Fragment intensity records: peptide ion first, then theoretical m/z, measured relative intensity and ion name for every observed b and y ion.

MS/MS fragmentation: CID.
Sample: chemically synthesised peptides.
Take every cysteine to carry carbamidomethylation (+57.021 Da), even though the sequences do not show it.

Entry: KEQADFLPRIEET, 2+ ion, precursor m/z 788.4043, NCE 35
249.108 / 1.95% (y2); 258.145 / 5.65% (b2); 360.172 / 1.74% (b6²⁺); 378.151 / 0.87% (y3); 386.203 / 4.58% (b3);
429.240 / 3.21% (y7²⁺); 457.241 / 5.52% (b4); 465.240 / 1.52% (b8²⁺); 491.235 / 1.56% (y4); 543.291 / 6.24% (b9²⁺);
560.288 / 2.59% (y9²⁺); 572.267 / 33.45% (b5); 647.336 / 11.00% (y5); 664.354 / 38.82% (b11²⁺); 719.336 / 19.37% (b6);
724.357 / 27.15% (y12²⁺); 728.875 / 50.39% (b12²⁺); 744.389 / 100.00% (y6); 832.420 / 29.66% (b7); 857.473 / 29.44% (y7);
929.473 / 7.48% (b8); 1004.541 / 58.59% (y8); 1085.574 / 15.83% (b9); 1119.568 / 23.61% (y9); 1190.605 / 17.37% (y10);
1198.658 / 2.62% (b10); 1318.664 / 12.47% (y11); 1327.700 / 2.53% (b11); 1447.706 / 14.99% (y12); 1456.743 / 0.42% (b12)

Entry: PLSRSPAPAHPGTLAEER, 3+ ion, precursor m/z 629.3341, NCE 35
211.144 / 2.13% (b2); 217.106 / 0.27% (y3²⁺); 271.158 / 0.28% (b5²⁺); 298.176 / 0.73% (b3); 304.162 / 15.20% (y2);
309.166 / 0.48% (y5²⁺); 319.685 / 0.17% (b6²⁺); 355.203 / 2.11% (b7²⁺); 359.690 / 0.83% (y6²⁺); 388.201 / 0.69% (y7²⁺);
403.730 / 2.89% (b8²⁺); 433.204 / 1.80% (y3); 436.727 / 25.07% (y8²⁺); 439.248 / 6.37% (b9²⁺); 454.277 / 1.78% (b4);
504.241 / 7.66% (y4); 505.257 / 7.04% (y9²⁺); 507.778 / 65.92% (b10²⁺); 541.309 / 3.33% (b5); 556.304 / 5.11% (b11²⁺);
584.815 / 4.16% (b12²⁺); 589.302 / 9.09% (y11²⁺); 617.325 / 17.25% (y5); 624.820 / 0.05% (y12²⁺); 635.339 / 0.64% (b13²⁺);
638.362 / 0.19% (b6); 691.881 / 1.74% (b14²⁺); 709.399 / 12.77% (b7); 716.863 / 1.96% (y14²⁺); 718.373 / 5.38% (y6);
727.399 / 4.48% (b15²⁺); 775.394 / 8.98% (y7); 791.920 / 34.55% (b16²⁺); 806.452 / 1.09% (b8); 838.429 / 3.71% (y16²⁺);
856.442 / 10.14% (b17²⁺); 872.447 / 100.00% (y8); 877.489 / 41.28% (b9); 894.971 / 3.14% (y17²⁺); 1009.506 / 1.87% (y9);
1014.548 / 23.01% (b10); 1080.543 / 0.85% (y10); 1111.601 / 1.22% (b11); 1168.622 / 0.06% (b12); 1177.596 / 0.39% (y11);
1248.633 / 0.39% (y12)

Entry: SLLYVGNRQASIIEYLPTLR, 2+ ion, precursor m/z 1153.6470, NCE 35
389.251 / 1.21% (y3); 477.271 / 5.94% (b4); 486.303 / 34.72% (y4); 551.804 / 1.73% (b10²⁺); 576.339 / 4.65% (b5);
595.320 / 1.07% (b11²⁺); 599.388 / 17.29% (y5); 602.850 / 1.07% (y10²⁺); 633.361 / 5.47% (b6); 702.398 / 2.39% (y12²⁺);
708.404 / 2.56% (b13²⁺); 747.404 / 2.77% (b7); 762.451 / 100.00% (y6); 772.925 / 6.58% (b14²⁺); 780.449 / 9.69% (y13²⁺);
837.470 / 4.79% (y14²⁺); 865.981 / 6.76% (y15²⁺); 891.493 / 28.52% (y7); 903.505 / 22.22% (b8); 910.999 / 1.68% (b16²⁺);
915.515 / 11.08% (y16²⁺); 959.525 / 1.44% (b17²⁺); 1004.578 / 37.33% (y8); 1010.049 / 1.86% (b18²⁺); 1031.563 / 10.24% (b9);
1053.589 / 7.03% (y18²⁺); 1066.591 / 1.48% (b19²⁺); 1102.600 / 18.07% (b10); 1110.131 / 3.98% (y19²⁺); 1117.662 / 23.01% (y9);
1189.632 / 13.16% (b11); 1204.694 / 38.96% (y10); 1275.731 / 46.26% (y11); 1302.716 / 22.78% (b12); 1403.789 / 46.68% (y12);
1415.801 / 22.99% (b13); 1544.843 / 97.41% (b14); 1559.890 / 1.63% (y13); 1673.933 / 3.35% (y14); 1707.906 / 23.44% (b15);
1730.955 / 2.12% (y15); 1820.990 / 57.96% (b16); 1830.023 / 0.97% (y16); 1918.043 / 0.14% (b17); 1993.087 / 0.40% (y17)

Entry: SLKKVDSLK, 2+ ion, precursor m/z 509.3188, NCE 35
147.113 / 5.91% (y1); 201.123 / 8.17% (b2); 229.160 / 0.30% (b4²⁺); 260.197 / 4.81% (y2); 278.694 / 0.16% (b5²⁺);
281.166 / 0.55% (y5²⁺); 329.218 / 5.85% (b3); 336.208 / 1.20% (b6²⁺); 345.213 / 1.23% (y6²⁺); 347.229 / 71.48% (y3);
379.724 / 1.59% (b7²⁺); 409.261 / 100.00% (y7²⁺); 436.266 / 2.87% (b8²⁺); 457.313 / 9.11% (b4); 462.256 / 16.56% (y4);
465.803 / 13.23% (y8²⁺); 556.382 / 11.03% (b5); 561.324 / 49.90% (y5); 671.409 / 85.35% (b6); 689.419 / 90.67% (y6);
758.441 / 4.75% (b7); 817.514 / 39.21% (y7); 871.525 / 37.38% (b8); 930.598 / 0.40% (y8)

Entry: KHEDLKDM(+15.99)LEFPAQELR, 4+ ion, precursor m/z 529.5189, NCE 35
175.119 / 2.47% (y1); 198.106 / 0.11% (b3²⁺); 208.443 / 0.02% (b5³⁺); 209.126 / 0.25% (y3²⁺); 251.141 / 0.06% (b6³⁺);
266.161 / 0.86% (b2); 273.156 / 6.21% (y4²⁺); 288.203 / 7.25% (y2); 289.484 / 1.68% (b7³⁺); 312.161 / 0.53% (b5²⁺);
338.496 / 0.58% (b8³⁺); 357.201 / 28.91% (y6²⁺); 376.190 / 1.32% (b9³⁺); 376.208 / 1.32% (b6²⁺); 395.204 / 1.18% (b3);
417.246 / 15.75% (y3); 419.204 / 12.18% (b10³⁺); 430.735 / 8.71% (y7²⁺); 433.722 / 0.90% (b7²⁺); 468.227 / 39.72% (b11³⁺);
495.256 / 1.43% (y8²⁺); 498.254 / 1.84% (y12³⁺); 500.578 / 1.18% (b12³⁺); 507.240 / 1.41% (b8²⁺); 510.231 / 5.02% (b4);
524.257 / 2.19% (b13³⁺); 535.948 / 0.31% (y13³⁺); 545.304 / 42.97% (y4); 551.798 / 0.72% (y9²⁺); 563.782 / 3.15% (b9²⁺);
574.291 / 1.07% (y14³⁺); 609.958 / 6.43% (b15³⁺); 616.341 / 8.15% (y5); 617.305 / 3.16% (y15³⁺); 623.315 / 1.24% (b5);
625.316 / 1.07% (y10²⁺); 628.303 / 25.90% (b10²⁺); 647.652 / 2.02% (b16³⁺); 662.991 / 23.10% (y16³⁺); 701.837 / 100.00% (b11²⁺);
713.394 / 15.45% (y6); 750.364 / 0.31% (b12²⁺); 751.410 / 0.42% (b6); 785.882 / 23.83% (b13²⁺); 803.419 / 0.36% (y13²⁺);
849.911 / 2.21% (b14²⁺); 860.462 / 2.26% (y7); 866.437 / 0.11% (b7); 914.433 / 0.64% (b15²⁺); 925.454 / 0.13% (y15²⁺);
989.505 / 0.07% (y8); 993.983 / 0.02% (y16²⁺); 1013.472 / 0.08% (b8); 1126.556 / 0.02% (b9); 1255.599 / 0.01% (b10);
1402.667 / 0.01% (b11)

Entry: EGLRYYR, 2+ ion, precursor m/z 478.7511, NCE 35
175.119 / 5.79% (y1); 187.071 / 0.51% (b2); 228.632 / 0.19% (b4²⁺); 300.155 / 0.43% (b3); 310.164 / 0.46% (b5²⁺);
329.177 / 1.01% (y4²⁺); 338.182 / 7.99% (y2); 385.719 / 1.79% (y5²⁺); 391.695 / 0.20% (b6²⁺); 414.230 / 100.00% (y6²⁺);
456.257 / 3.73% (b4); 501.246 / 15.38% (y3); 619.320 / 1.30% (b5); 657.347 / 0.27% (y4); 770.431 / 0.09% (y5);
782.383 / 7.25% (b6); 827.452 / 0.16% (y6)

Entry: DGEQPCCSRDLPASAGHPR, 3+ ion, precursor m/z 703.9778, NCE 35
205.119 / 0.09% (y3²⁺); 233.630 / 0.05% (y4²⁺); 269.148 / 0.25% (y5²⁺); 272.172 / 2.11% (y2); 302.098 / 4.45% (b3);
312.664 / 0.57% (y6²⁺); 348.183 / 0.27% (y7²⁺); 396.709 / 15.50% (y8²⁺); 409.231 / 1.23% (y3); 430.157 / 4.50% (b4);
453.251 / 3.41% (y9²⁺); 466.252 / 6.57% (y4); 527.210 / 0.42% (b5); 537.289 / 3.69% (y5); 545.706 / 0.99% (b9²⁺);
588.815 / 1.41% (y11²⁺); 603.219 / 6.45% (b10²⁺); 624.321 / 9.09% (y6); 632.331 / 3.47% (y12²⁺); 659.761 / 18.76% (b11²⁺);
687.240 / 2.26% (b6); 695.358 / 8.06% (y7); 712.347 / 1.80% (y13²⁺); 743.806 / 2.01% (b13²⁺); 787.322 / 1.81% (b14²⁺);
792.362 / 32.18% (y14²⁺); 792.411 / 32.18% (y8); 822.841 / 2.14% (b15²⁺); 840.888 / 100.00% (y15²⁺); 847.271 / 0.76% (b7);
851.351 / 1.25% (b16²⁺); 904.918 / 8.37% (y16²⁺); 905.495 / 8.37% (y9); 919.881 / 5.77% (b17²⁺); 934.303 / 1.62% (b8);
1020.522 / 0.60% (y10); 1090.404 / 0.46% (b9); 1176.623 / 0.06% (y11); 1205.431 / 1.92% (b10); 1263.655 / 0.03% (y12);
1318.515 / 5.59% (b11); 1486.605 / 0.05% (b13)

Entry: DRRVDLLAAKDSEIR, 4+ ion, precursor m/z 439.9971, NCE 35
143.417 / 0.26% (b3³⁺); 175.119 / 7.87% (y1); 176.440 / 0.94% (b4³⁺); 209.126 / 2.10% (y3²⁺); 214.622 / 2.87% (b3²⁺);
214.782 / 2.87% (b5³⁺); 264.156 / 12.43% (b4²⁺); 272.135 / 2.81% (b2); 273.484 / 2.78% (y7³⁺); 288.203 / 53.76% (y2);
290.171 / 1.03% (b7³⁺); 297.163 / 0.33% (y8³⁺); 310.156 / 3.93% (y5²⁺); 313.851 / 3.31% (b8³⁺); 321.670 / 88.43% (b5²⁺);
334.857 / 0.92% (y9³⁺); 337.530 / 0.50% (b9³⁺); 372.552 / 0.16% (y10³⁺); 374.203 / 12.40% (y6²⁺); 378.212 / 7.64% (b6²⁺);
380.228 / 8.99% (b10³⁺); 409.722 / 5.38% (y7²⁺); 417.246 / 15.37% (y3); 418.570 / 73.93% (b11³⁺); 428.236 / 1.24% (b3);
434.754 / 1.35% (b7²⁺); 445.241 / 4.87% (y8²⁺); 447.581 / 3.53% (b12³⁺); 470.272 / 65.28% (b8²⁺); 490.595 / 19.42% (b13³⁺);
495.951 / 2.08% (y13³⁺); 501.783 / 8.28% (y9²⁺); 504.278 / 40.26% (y4); 505.791 / 100.00% (b9²⁺); 527.305 / 0.82% (b4);
528.290 / 4.46% (b14³⁺); 558.325 / 22.72% (y10²⁺); 569.838 / 29.15% (b10²⁺); 619.305 / 66.55% (y5); 627.352 / 7.64% (b11²⁺);
642.332 / 1.59% (b5); 665.372 / 1.52% (y12²⁺); 670.868 / 0.36% (b12²⁺); 735.389 / 0.48% (b13²⁺); 747.400 / 3.18% (y6);
755.416 / 0.09% (b6); 818.437 / 1.57% (y7); 868.500 / 0.21% (b7); 889.474 / 2.13% (y8); 939.537 / 0.29% (b8);
1010.574 / 0.05% (b9)